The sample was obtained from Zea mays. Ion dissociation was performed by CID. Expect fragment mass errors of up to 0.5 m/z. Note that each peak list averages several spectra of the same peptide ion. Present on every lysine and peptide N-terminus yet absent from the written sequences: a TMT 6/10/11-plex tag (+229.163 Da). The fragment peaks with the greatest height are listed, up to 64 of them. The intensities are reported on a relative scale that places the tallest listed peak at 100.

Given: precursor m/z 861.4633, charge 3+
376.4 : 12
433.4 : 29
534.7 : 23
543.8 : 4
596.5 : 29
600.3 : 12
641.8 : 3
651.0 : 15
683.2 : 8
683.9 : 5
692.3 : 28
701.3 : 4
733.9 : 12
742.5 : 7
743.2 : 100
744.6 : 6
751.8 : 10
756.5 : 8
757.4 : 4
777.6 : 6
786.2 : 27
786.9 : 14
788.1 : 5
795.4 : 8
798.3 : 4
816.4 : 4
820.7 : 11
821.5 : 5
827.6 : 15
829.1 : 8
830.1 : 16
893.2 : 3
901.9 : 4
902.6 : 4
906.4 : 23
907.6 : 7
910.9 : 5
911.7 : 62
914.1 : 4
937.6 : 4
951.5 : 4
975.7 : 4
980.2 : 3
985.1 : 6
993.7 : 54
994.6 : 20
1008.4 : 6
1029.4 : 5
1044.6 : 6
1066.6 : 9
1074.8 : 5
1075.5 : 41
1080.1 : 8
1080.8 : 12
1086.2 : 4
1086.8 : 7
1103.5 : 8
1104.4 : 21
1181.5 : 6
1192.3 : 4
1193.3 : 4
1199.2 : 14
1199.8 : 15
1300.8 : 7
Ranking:
* ADVAGLASTAITTTSSYFYGK 99%
Molecular formula: C111[13C]8H186N24[15N]2O37 | Monoisotopic mass: 2581.3681 Da | Residues whose order the peaks leave open: A1-L6, S8-A10, Y17-F18
Annotation: y1 at 376.4 | y2 at 433.4 | y3 at 596.5 | b11²⁺ at 600.3 | b12²⁺ at 651.0 | y10²⁺ or b13-H2O²⁺ at 692.3 | b14-H2O²⁺ at 743.2 | b6 at 756.5 | b6 13C at 757.4 | b15²⁺ at 795.4 | b7 at 827.6 | b16-H2O²⁺ at 830.1 | y5 at 906.4 | y5 13C at 907.6 | b17-H2O²⁺ at 911.7 | y15²⁺ at 914.1 | y6 at 993.7 | y6 13C at 994.6 | b19-H2O²⁺ at 1066.6 | b19²⁺ at 1075.5 | y7 at 1080.8 | b10 at 1086.8 | b20²⁺ at 1104.4 | b11 at 1199.8 | b12 at 1300.8